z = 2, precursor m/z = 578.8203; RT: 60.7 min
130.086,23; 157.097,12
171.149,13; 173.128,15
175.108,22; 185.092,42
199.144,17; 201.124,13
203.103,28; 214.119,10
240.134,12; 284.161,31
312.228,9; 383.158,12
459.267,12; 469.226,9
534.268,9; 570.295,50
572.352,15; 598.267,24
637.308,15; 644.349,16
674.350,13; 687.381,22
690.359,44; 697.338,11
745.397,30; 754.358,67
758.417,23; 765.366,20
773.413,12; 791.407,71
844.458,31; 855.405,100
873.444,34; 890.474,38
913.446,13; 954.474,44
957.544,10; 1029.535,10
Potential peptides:
1. VNVAVVAEAER (confidence 90%)
Calculated monoisotopic mass: 1155.6248 Da
Backbone bonds with an ion: 4 of 10
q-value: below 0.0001
Source protein: uroporphyrinogen-III C-methyltransferase (cysG, I6X5I7)
Protein's organism: Mycobacterium tuberculosis
Observed mass: 1155.626 Da
Stretches of unproven order: V1-N2, V6-R11
Labelled peaks:
| m/z | ion |
|---|---|
| 674.350 | y6 |
| 773.413 | y7 |
| 844.458 | y8 |
| 214.119 | b2 |
| 570.295 | precursor-NH3^2 |
Likely also present: QGVDADINGLR (2+, m/z 579.30): y4 459.267, y5 572.352, y6 687.381, y7 758.417, y8 873.444, y10 1029.535

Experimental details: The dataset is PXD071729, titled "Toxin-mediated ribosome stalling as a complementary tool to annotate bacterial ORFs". Organism(s): Mycobacterium tuberculosis H37Rv. The digesting enzyme was trypsin. Mass spectrometer: Orbitrap Eclipse.